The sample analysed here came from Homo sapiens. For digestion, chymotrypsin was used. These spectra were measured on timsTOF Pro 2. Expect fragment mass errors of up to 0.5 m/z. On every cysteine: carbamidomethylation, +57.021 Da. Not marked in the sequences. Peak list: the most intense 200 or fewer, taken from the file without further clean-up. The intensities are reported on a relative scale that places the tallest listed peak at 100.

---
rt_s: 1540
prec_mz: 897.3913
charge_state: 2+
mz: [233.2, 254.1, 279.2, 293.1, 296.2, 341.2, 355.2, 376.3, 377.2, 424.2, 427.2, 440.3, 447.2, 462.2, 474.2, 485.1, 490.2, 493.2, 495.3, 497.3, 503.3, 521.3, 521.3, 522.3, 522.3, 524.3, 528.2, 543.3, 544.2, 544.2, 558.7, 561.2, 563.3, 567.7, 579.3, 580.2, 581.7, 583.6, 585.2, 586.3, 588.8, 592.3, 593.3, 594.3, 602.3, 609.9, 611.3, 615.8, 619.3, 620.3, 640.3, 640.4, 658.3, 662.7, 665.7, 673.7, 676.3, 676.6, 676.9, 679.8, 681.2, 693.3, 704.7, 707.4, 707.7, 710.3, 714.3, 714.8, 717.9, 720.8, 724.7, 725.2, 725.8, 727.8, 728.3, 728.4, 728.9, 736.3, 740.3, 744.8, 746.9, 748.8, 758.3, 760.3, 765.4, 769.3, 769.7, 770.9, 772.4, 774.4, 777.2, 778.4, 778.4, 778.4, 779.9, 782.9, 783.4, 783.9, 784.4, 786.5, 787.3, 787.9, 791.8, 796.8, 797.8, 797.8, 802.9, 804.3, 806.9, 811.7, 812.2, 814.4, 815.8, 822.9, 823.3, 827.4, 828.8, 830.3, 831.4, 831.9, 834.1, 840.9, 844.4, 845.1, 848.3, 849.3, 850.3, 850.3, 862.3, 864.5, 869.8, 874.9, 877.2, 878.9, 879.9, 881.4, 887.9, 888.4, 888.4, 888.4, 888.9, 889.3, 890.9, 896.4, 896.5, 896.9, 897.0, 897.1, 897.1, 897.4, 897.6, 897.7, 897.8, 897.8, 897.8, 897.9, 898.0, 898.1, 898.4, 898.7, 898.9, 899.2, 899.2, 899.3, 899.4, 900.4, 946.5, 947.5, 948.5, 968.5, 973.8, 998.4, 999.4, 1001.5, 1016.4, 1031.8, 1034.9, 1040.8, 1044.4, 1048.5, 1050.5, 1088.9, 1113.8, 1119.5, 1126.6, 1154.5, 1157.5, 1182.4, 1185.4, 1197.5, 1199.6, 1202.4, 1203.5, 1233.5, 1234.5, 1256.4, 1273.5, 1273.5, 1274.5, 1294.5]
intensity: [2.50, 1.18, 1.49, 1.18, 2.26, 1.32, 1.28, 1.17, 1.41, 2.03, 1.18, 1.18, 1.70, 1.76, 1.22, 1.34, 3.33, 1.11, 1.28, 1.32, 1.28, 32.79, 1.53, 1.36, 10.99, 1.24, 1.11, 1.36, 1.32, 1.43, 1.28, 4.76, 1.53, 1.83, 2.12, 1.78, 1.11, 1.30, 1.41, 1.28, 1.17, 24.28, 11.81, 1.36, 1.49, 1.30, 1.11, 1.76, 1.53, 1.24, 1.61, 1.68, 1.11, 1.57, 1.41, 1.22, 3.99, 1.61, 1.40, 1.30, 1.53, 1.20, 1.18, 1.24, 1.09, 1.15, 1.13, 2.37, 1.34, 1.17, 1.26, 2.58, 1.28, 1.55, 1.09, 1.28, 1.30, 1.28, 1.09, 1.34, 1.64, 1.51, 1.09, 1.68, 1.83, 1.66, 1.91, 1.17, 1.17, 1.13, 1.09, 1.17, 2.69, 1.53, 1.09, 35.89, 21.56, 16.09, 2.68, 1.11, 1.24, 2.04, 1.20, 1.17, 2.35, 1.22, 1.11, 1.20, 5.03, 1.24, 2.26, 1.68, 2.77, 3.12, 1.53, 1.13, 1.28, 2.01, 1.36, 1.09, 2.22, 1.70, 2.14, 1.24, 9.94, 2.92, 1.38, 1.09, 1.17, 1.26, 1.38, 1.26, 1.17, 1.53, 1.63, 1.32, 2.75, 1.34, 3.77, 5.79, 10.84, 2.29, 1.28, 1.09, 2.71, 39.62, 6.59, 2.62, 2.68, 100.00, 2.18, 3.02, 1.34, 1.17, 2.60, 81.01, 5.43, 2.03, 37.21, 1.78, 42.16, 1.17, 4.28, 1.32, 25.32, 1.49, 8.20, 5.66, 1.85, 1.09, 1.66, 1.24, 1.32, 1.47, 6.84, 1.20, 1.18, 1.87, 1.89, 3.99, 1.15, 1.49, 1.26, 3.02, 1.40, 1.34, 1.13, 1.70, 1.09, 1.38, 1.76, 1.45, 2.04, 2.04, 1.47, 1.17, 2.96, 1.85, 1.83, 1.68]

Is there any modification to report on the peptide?
No, none to report.

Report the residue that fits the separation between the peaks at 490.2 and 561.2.
The two peaks differ by 71.0; this matches alanine (A), residue mass 71.0.

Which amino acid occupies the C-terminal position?
Y (tyrosine).

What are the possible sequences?
1. NDPYADGDPAWAPKNY (high)

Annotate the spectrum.
296.2 = y2, 424.2 = y3, 462.2 = a4, 490.2 = b4, 521.3 = y4, 544.2 = b5-NH3, 561.2 = b5, 592.3 = y5, 593.3 = y5 isotope, 658.3 = b6-H2O, 676.3 = b6, 778.4 = y6, 782.9 = y14^2+, 806.9 = b15^2+, 830.3 = b8-H2O, 831.4 = b8-H2O isotope, 848.3 = b8, 888.4 = prec-H2O^2+, 946.5 = y8, 947.5 = y8 isotope, 998.4 = b10-H2O, 999.4 = b10-NH3, 1016.4 = b10, 1233.5 = y11, 1234.5 = y11 isotope, 1273.5 = b12

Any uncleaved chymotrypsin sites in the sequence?
2: after Y4 and W11.

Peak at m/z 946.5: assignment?
m/z 946.5 is y8: the last 8 residues (PAWAPKNY), charge 1+.

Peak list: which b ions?
b4, b5, b6, b8, b10, b12 and b15.